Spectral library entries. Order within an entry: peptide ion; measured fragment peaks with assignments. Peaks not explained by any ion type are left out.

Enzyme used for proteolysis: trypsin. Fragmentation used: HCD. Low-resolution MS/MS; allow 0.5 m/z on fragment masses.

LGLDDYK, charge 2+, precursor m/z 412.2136
129.14 <0.68> y1-H2O
136.14 <0.71> imm Y
143.13 <0.95> a2
147.08 <0.74> y1
153.04 <0.05> b2-H2O
171.09 <0.69> b2
292.15 <0.12> y2-H2O
310.21 <1.00> y2
407.14 <0.06> y3-H2O
425.24 <0.21> y3
540.26 <0.13> y4
653.38 <0.06> y5
710.44 <0.18> y6
Posterior probability: 0.99

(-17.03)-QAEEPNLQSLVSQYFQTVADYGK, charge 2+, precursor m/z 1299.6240
187.09 <0.19> y2-NH3
204.12 <0.81> y2
312.08 <0.29> b3
367.21 <0.74> y3
441.15 <0.37> b4
482.25 <0.43> y4
553.35 <1.00> y5
554.30 <0.26> y5 M+1
635.30 <0.29> b6-NH3 or y6-NH3
652.39 <0.58> y6
653.39 <0.30> y6 M+1
737.36 <0.21> a7
753.42 <0.79> y7
754.44 <0.30> y7 M+1
765.30 <0.71> b7
881.49 <0.20> y8
963.51 <0.20> b9-NH3
1028.57 <0.41> y9
1191.54 <0.62> y10
1406.76 <0.26> y12
1505.77 <0.29> y13
1506.86 <0.24> y13 M+1
1618.93 <0.15> y14
Posterior probability: 0.99

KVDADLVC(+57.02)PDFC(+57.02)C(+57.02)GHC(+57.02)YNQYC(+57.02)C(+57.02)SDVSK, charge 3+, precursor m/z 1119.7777
147.05 <0.36> y1
228.18 <0.19> b2
234.25 <1.00> y2
333.21 <0.43> y3
343.19 <0.30> b3
397.26 <0.22> b4-NH3
414.21 <0.19> b4
448.27 <0.20> y4
529.32 <0.41> b5
535.29 <0.40> y5
614.37 <0.38> a6
642.37 <0.25> b6
695.35 <0.31> y6
713.43 <0.32> a7
741.50 <0.61> b7
742.46 <0.20> b7 M+1
855.37 <0.42> y7
1018.51 <0.50> y8
1019.49 <0.19> y8 M+1
1123.03 <0.24> y17²⁺
1229.02 <0.25> y19²⁺
1260.65 <0.22> b11
1309.41 <0.37> y20²⁺
1423.74 <0.19> y11
1583.65 <0.36> y12
Posterior probability: 0.99

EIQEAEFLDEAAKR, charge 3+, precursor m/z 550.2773
175.14 <0.44> y1
215.15 <0.96> a2
225.12 <0.16> b2-H2O
243.09 <0.12> b2
353.26 <0.16> b3-H2O
371.20 <0.16> b3
374.24 <0.24> y3
445.31 <0.38> y4
475.21 <0.27> y8²⁺
574.35 <0.53> y5
689.45 <1.00> y6
690.44 <0.18> y6 M+1
802.52 <0.89> y7
803.47 <0.27> y7 M+1
949.58 <0.57> y8
950.61 <0.33> y8 M+1
1078.68 <0.16> y9
1079.62 <0.14> y9 M+1
1149.58 <0.14> y10
Posterior probability: 0.99